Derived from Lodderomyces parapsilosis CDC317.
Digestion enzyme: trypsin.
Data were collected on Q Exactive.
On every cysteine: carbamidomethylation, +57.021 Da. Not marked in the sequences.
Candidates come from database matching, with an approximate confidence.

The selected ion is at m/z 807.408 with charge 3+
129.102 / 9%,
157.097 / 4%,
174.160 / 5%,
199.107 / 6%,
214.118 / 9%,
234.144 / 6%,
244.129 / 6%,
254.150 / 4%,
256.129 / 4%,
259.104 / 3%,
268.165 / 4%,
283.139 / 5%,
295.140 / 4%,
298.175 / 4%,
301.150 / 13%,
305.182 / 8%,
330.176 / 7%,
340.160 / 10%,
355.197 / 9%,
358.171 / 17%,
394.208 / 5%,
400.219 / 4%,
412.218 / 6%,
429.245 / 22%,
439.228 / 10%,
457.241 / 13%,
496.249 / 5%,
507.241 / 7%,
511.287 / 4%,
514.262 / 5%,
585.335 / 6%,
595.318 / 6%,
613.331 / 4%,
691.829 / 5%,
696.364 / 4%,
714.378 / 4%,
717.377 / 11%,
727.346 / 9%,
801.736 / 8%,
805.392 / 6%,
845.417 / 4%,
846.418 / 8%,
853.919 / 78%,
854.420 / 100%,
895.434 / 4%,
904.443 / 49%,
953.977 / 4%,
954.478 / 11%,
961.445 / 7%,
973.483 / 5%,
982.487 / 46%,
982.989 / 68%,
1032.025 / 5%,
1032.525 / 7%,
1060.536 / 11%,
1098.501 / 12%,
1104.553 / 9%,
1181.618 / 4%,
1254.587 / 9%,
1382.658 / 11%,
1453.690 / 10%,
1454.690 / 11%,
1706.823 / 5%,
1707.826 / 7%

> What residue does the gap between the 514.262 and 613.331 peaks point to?
A gap of 99.069 fits valine (V), residue mass 99.068.

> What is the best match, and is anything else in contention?
GGVSGVGVTPGVAGAGVHDEPISDASK
Estimated confidence: 99%

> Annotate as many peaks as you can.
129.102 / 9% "y1-18",
157.097 / 4% "int(GV)",
174.160 / 5% "?",
199.107 / 6% "int(TP)",
214.118 / 9% "b3",
234.144 / 6% "y2",
244.129 / 6% "int(GVS)",
254.150 / 4% "int(PGV)",
256.129 / 4% "int(TPG)",
259.104 / 3% "?",
268.165 / 4% "?",
283.139 / 5% "b4-18",
295.140 / 4% "?",
298.175 / 4% "int(VTP)",
301.150 / 13% "b4",
305.182 / 8% "y3",
330.176 / 7% "a5",
340.160 / 10% "b5-18",
355.197 / 9% "int(GVTP)",
358.171 / 17% "b5",
394.208 / 5% "?",
400.219 / 4% "?",
412.218 / 6% "?",
429.245 / 22% "a6",
439.228 / 10% "b6-18",
457.241 / 13% "b6",
496.249 / 5% "b7-18",
507.241 / 7% "y5",
511.287 / 4% "?",
514.262 / 5% "b7",
585.335 / 6% "a8",
595.318 / 6% "b8-18",
613.331 / 4% "b8",
691.829 / 5% "y14^2+",
696.364 / 4% "b9-18",
714.378 / 4% "b9",
717.377 / 11% "y7",
727.346 / 9% "y15^2+",
801.736 / 8% "precursor-17^3+",
805.392 / 6% "y17^2+",
845.417 / 4% "?",
846.418 / 8% "y8",
853.919 / 78% "y18^2+",
854.420 / 100% "y18^2+ iso1",
895.434 / 4% "y19-18^2+",
904.443 / 49% "y19^2+",
953.977 / 4% "y20^2+",
954.478 / 11% "?",
961.445 / 7% "y9",
973.483 / 5% "y21-18^2+",
982.487 / 46% "y21^2+",
982.989 / 68% "y21^2+ iso1",
1032.025 / 5% "y22^2+",
1032.525 / 7% "y22^2+ iso1",
1060.536 / 11% "y23^2+",
1098.501 / 12% "y10",
1104.553 / 9% "?",
1181.618 / 4% "?",
1254.587 / 9% "y12",
1382.658 / 11% "y14",
1453.690 / 10% "y15",
1454.690 / 11% "y15 iso1",
1706.823 / 5% "y18",
1707.826 / 7% "y18 iso1"